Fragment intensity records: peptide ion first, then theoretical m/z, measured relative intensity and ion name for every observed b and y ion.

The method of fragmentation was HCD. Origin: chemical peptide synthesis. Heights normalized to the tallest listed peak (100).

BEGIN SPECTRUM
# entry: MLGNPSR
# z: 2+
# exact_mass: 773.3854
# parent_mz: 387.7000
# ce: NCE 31
m/z,интенсивность,отнесение
175.119,14.8,y1
237.127,1.2,y4 2+
245.132,12.7,b2
262.151,3.0,y2
302.153,6.2,b3
322.180,2.4,y6 2+
359.204,15.6,y3
416.196,0.7,b4
473.247,6.7,y4
513.249,1.7,b5
530.268,100.0,y5
600.281,0.1,b6
643.352,35.6,y6
END SPECTRUM

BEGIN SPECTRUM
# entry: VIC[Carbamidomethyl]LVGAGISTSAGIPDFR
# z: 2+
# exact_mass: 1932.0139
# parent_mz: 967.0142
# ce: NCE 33
m/z,интенсивность,отнесение
175.119,9.5,y1
213.160,10.8,b2
322.187,100.0,y2
373.190,71.1,b3
437.214,1.2,y3
486.274,17.6,b4
534.267,47.8,y4
585.343,3.3,b5
642.364,2.9,b6
647.351,2.5,y5
704.373,9.5,y6
713.401,2.4,b7
770.423,5.4,b8
775.410,6.1,y7
862.442,9.1,y8
963.489,8.5,y9
1050.521,37.0,y10
1163.605,11.3,y11
1220.627,43.4,y12
1291.664,16.3,y13
1348.686,76.9,y14
1447.754,19.8,y15
1560.838,6.1,y16
1720.869,3.4,y17
END SPECTRUM

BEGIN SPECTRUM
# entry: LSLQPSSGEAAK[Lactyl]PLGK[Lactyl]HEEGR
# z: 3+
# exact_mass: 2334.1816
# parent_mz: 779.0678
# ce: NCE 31
m/z,интенсивность,отнесение
175.119,8.5,y1
181.095,1.0,y3 2+
201.123,38.8,b2
232.140,16.1,y2
314.146,4.3,y5 2+
314.207,10.4,b3
361.183,7.1,y3
414.204,1.4,y6 2+
442.266,12.4,b4
442.715,2.1,y7 2+
490.226,12.1,y4
539.319,0.7,b5
547.783,19.6,y9 2+
627.284,15.0,y5
647.841,15.9,y10 2+
683.360,8.6,y11 2+
718.878,5.1,y12 2+
783.400,5.0,y13 2+
811.910,9.9,y14 2+
827.401,3.5,y6
855.426,8.0,y15 2+
884.422,20.7,y7
898.942,9.9,y16 2+
899.447,10.2,b9
947.469,100.0,y17 2+
970.484,3.4,b10
997.506,7.2,y8
1011.498,4.2,y18 2+
1041.521,2.2,b11
1052.531,0.5,b19 2+
1094.559,96.8,y9
1294.675,15.7,y10
1365.712,11.3,y11
1436.749,5.8,y12
1508.796,0.8,b15
1622.813,0.4,y14
1709.845,1.4,y15
END SPECTRUM

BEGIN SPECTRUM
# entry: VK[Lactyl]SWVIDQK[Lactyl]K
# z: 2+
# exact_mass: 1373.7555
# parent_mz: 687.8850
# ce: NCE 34
m/z,интенсивность,отнесение
147.113,14.5,y1
300.192,57.2,b2
347.229,27.7,y2
387.224,25.0,b3
475.287,21.9,y3
573.303,5.5,b4
590.314,37.9,y4
638.351,3.5,y9 2+
703.398,47.9,y5
802.467,39.3,y6
988.546,28.4,y7
1075.578,100.0,y8
1275.694,6.6,y9
END SPECTRUM

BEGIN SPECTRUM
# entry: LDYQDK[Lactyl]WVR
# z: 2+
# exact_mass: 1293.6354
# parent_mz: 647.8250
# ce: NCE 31
m/z,интенсивность,отнесение
175.119,64.3,y1
229.118,42.3,b2
274.187,34.4,y2
388.208,3.3,y5 2+
392.182,9.7,b3
452.238,6.2,y6 2+
460.267,36.9,y3
520.240,3.5,b4
533.769,6.5,y7 2+
635.267,3.1,b5
660.383,45.6,y4
775.410,100.0,y5
835.383,1.6,b6
903.468,57.5,y6
1021.463,1.2,b7
1066.532,49.9,y7
1120.531,1.3,b8
1181.559,38.1,y8
END SPECTRUM

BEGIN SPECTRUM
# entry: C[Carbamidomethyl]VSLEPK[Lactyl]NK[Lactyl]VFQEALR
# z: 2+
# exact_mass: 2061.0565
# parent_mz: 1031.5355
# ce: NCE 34
m/z,интенсивность,отнесение
175.119,14.4,y1
288.203,3.5,y2
359.240,9.2,y3
488.283,4.9,y4
616.341,5.4,y5
723.869,3.3,b11 2+
737.407,16.8,y11 2+
763.410,12.6,y6
862.478,12.6,y7
1062.594,5.6,y8
1176.637,18.8,y9
1376.753,3.7,y10
1473.806,100.0,y11
1602.849,18.0,y12
1715.933,4.7,y13
1802.965,6.6,y14
END SPECTRUM

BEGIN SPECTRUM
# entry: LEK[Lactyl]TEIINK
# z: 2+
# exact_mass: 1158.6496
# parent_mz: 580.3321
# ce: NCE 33
m/z,интенсивность,отнесение
147.113,100.0,y1
243.134,59.3,b2
244.166,14.1,y4 2+
261.156,94.4,y2
374.240,51.7,y3
443.250,31.7,b3
459.269,18.8,y7 2+
487.324,30.2,y4
544.298,32.7,b4
616.366,34.6,y5
673.340,15.1,b5
717.414,87.8,y6
786.424,8.1,b6
899.508,14.8,b7
917.530,84.9,y7
1046.573,27.6,y8
END SPECTRUM

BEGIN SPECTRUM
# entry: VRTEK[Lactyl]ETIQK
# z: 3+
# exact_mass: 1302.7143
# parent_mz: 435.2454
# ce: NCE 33
m/z,интенсивность,отнесение
147.113,63.4,y1
256.177,28.5,b2
275.171,54.3,y2
343.695,10.6,b5 2+
357.224,18.0,b3
388.255,31.3,y3
486.267,100.0,b4
489.303,53.2,y4
618.346,27.4,y5
686.383,51.1,b5
815.426,24.5,b6
END SPECTRUM

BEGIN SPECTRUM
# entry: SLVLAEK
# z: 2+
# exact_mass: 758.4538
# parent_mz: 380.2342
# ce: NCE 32
m/z,интенсивность,отнесение
147.113,15.8,y1
201.123,54.1,b2
276.155,13.9,y2
280.176,2.3,y5 2+
300.192,6.7,b3
336.718,1.2,y6 2+
347.193,25.9,y3
413.276,1.2,b4
460.277,40.2,y4
484.313,0.5,b5
559.345,100.0,y5
613.356,0.2,b6
672.429,2.9,y6
END SPECTRUM